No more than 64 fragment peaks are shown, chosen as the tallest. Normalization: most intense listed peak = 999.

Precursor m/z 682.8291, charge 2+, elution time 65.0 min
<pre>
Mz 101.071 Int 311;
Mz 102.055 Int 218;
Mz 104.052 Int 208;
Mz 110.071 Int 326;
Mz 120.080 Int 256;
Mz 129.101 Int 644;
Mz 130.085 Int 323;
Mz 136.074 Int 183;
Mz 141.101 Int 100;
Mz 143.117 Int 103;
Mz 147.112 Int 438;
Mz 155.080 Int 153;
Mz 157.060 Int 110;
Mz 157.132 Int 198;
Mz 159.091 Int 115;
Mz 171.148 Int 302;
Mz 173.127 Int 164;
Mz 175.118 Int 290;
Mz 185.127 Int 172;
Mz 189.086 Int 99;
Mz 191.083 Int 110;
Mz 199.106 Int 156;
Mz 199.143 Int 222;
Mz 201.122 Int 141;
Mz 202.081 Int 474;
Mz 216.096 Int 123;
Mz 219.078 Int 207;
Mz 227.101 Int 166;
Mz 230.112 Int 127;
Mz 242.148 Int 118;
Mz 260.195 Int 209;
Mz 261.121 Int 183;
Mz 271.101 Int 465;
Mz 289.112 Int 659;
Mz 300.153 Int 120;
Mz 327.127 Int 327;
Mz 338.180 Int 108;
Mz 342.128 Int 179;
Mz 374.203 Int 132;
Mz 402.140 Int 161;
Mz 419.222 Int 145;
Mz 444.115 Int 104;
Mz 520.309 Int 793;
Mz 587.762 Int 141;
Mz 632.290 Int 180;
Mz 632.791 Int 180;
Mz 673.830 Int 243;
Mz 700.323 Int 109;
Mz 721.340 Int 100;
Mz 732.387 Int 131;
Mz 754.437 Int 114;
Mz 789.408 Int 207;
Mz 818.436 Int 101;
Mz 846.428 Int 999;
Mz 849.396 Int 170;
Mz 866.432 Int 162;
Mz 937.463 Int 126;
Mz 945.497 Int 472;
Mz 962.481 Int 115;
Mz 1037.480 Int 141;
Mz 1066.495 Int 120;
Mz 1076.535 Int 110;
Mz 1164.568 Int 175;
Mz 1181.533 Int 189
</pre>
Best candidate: SNSMVGGPDPYLK
Match probability: 99%
Mods: none
Elemental formula: C59H93N15O20S
Monoisotopic mass: 1363.6442 Da
Bonds covered: 9 of 12
Neutral mass: 1363.644 Da
Fragment assignments: y1 147.112, y2 260.195, y4 520.309, y6 732.387, y7 789.408, y8 846.428, y9 945.497, y10 1076.535, b2 202.081, b3 289.112, y1-H2O 129.101, y1-NH3 130.085, b3-H2O 271.101, b4-H2O 402.140, internal GP 155.080, internal SM-CO 191.083, internal SM 219.078, internal PY 261.121, internal GGPD 327.127, internal PYL 374.203, imm M 104.052, imm Y 136.074

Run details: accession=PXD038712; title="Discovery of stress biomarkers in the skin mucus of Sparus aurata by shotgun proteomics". Origin (species): Sparus aurata. The digesting enzyme was trypsin. Measurements were performed with Q Exactive as the instrument.